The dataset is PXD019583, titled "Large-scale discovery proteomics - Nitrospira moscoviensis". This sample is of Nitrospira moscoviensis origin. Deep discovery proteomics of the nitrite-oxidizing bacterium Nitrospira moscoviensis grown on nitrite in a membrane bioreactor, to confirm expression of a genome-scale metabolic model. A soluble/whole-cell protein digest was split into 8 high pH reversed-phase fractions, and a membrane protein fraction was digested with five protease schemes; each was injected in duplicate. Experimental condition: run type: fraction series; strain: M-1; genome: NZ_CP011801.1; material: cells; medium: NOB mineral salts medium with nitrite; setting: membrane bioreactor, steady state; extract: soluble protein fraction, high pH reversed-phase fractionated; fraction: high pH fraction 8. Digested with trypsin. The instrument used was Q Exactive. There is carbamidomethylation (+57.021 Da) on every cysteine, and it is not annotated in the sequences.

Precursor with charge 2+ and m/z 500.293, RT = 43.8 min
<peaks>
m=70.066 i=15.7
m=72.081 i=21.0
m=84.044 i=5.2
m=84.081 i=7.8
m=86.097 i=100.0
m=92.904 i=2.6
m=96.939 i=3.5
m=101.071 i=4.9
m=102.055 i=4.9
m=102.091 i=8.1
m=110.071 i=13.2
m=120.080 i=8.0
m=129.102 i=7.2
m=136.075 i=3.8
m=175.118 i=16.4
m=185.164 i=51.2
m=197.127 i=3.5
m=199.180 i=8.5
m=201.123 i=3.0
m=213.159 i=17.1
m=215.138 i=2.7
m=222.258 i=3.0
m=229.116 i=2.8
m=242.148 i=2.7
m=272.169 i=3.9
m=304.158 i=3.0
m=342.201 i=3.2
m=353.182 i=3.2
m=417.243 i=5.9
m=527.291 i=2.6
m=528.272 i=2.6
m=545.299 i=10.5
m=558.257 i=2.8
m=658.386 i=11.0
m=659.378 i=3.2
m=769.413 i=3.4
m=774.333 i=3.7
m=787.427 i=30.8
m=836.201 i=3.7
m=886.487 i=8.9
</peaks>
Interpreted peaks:
V immonium: 72.081
E-H2O immonium: 84.044
L/I immonium: 86.097
Q immonium: 101.071
E immonium: 102.055
y1: 175.118
a2: 185.164
VE-CO internal: 201.123
b2: 213.159
VE internal: 229.116
IQ internal: 242.148
y2: 304.158
b3: 342.201
y3: 417.243
y4-H2O: 527.291
y4-NH3: 528.272
y4: 545.299
y5: 658.386
y6-H2O: 769.413
y6: 787.427
y7: 886.487
Plausible peptides:
* IVEIQLER [firm]
Mods: none
Formula: C44H78N12O14
Theoretical neutral mass: 998.5760 Da
Explained intensity: 74%
Bond coverage: 7 of 7
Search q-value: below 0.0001
Neutral mass: 998.571 Da
Residues the ladder does not order: none